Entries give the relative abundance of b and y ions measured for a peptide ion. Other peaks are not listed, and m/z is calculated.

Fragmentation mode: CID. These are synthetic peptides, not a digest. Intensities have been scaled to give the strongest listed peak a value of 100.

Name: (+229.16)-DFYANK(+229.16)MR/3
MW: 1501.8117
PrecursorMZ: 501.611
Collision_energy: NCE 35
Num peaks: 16
175.119 13 y1
306.159 1 y2
332.212 3 y3(2+)
345.197 33 b1
389.234 1 y4(2+)
424.752 6 y5(2+)
492.266 24 b2
506.284 3 y6(2+)
579.818 100 y7(2+)
599.337 97 b6(2+)
655.329 22 b3
663.417 3 y3
664.857 55 b7(2+)
726.366 13 b4
840.409 3 b5
848.497 3 y5

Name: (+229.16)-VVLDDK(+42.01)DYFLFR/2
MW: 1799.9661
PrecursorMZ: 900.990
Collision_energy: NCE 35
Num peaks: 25
322.187 2 y2
329.239 19 b1
428.307 25 b2
430.719 2 y6(2+)
435.271 2 y3
471.279 2 b6(2+)
528.792 4 b7(2+)
541.391 13 b3
582.340 2 y4
610.324 5 b8(2+)
656.418 66 b4
745.403 100 y5
771.445 45 b5
860.430 6 y6
941.551 8 b6
1030.536 47 y7
1056.578 77 b7
1145.563 49 y8
1219.641 15 b8
1260.589 11 y9
1366.709 5 b9
1373.674 19 y10
1472.742 28 y11
1479.793 7 b10
1626.862 2 b11

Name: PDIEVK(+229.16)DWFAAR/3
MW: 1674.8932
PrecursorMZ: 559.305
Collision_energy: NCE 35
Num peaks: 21
175.119 2 y1
213.087 21 b2
246.156 2 y2
317.193 8 y3
326.171 10 b3
455.214 13 b4
456.274 31 b6(2+)
464.262 44 y4
513.787 28 b7(2+)
606.827 17 b8(2+)
611.351 55 y8(2+)
650.341 37 y5
675.872 72 y9(2+)
680.361 5 b9(2+)
715.880 3 b10(2+)
732.414 100 y10(2+)
751.398 3 b11(2+)
765.368 24 y6
789.927 54 y11(2+)
911.540 1 b6
1026.567 1 b7

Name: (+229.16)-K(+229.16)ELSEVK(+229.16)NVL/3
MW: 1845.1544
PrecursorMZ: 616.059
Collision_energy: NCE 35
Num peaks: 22
294.218 2 b1(2+)
345.213 2 y3
358.739 27 b2(2+)
401.273 5 y5(2+)
415.281 14 b3(2+)
458.797 8 b4(2+)
509.311 9 y7(2+)
523.318 36 b5(2+)
572.853 100 b6(2+)
702.471 11 y4
716.471 2 b2
751.482 6 b7(2+)
801.540 9 y5
808.503 12 b8(2+)
829.555 1 b3
858.037 1 b9(2+)
930.582 4 y6
1017.614 8 y7
1045.629 2 b5
1130.698 4 y8
1144.698 1 b6
1259.741 1 y9